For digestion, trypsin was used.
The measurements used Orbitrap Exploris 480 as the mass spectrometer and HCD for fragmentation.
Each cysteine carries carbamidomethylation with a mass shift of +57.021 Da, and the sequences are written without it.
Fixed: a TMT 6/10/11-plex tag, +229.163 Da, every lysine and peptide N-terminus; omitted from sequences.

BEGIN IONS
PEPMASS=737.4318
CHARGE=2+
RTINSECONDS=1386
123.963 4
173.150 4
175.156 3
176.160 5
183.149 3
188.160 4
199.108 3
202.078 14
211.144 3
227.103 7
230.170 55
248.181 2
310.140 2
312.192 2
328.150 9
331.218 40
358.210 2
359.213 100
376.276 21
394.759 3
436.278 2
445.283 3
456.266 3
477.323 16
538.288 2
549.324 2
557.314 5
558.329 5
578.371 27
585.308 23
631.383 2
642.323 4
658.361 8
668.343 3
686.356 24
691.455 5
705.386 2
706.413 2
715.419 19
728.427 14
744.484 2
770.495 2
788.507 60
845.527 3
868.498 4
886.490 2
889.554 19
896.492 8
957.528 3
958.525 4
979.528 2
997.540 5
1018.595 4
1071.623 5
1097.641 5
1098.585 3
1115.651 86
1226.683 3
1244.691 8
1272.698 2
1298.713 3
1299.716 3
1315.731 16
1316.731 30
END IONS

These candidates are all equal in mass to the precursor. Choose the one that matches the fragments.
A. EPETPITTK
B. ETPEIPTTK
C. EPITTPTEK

Answer: A
Matched b and y fragment ions: 18 for A, 13 for B and 8 for C.

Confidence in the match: 0.99
Fragment assignments: y(1) +K 376.28, y(2) +T 477.32, y(3) +T 578.37, y(4) +I 691.46, y(5) +P 788.51, y(5)(2+) 394.76, y(6) +T 889.55, y(6)(2+) 445.28, y(7) +E 1018.60, y(8) +P 1115.65, y(8)(2+) 558.33, b(1) +E 359.21, b(2) +P 456.27, b(3) +E 585.31, b(4) +T 686.36, b(6) +PI 896.49, b(7) +T 997.54, b(8) +T 1098.59, y(5)-H2O 770.50, y(6)-H2O(2+) 436.28, y(8)-H2O 1097.64, y(8)-H2O(2+) 549.32, b(4)-H2O 668.34, b(7)-H2O 979.53, a(1) 331.22, a(3) 557.31, a(4) 658.36, a(6) 868.50, prec-H2O(2+) 728.43, internal PI-CO 183.15, internal TP 199.11, internal PI 211.14, internal PE 227.10, internal PET-H2O 310.14, internal TPI 312.19, internal PET 328.15, internal PETPI 538.29, intact tag 230.17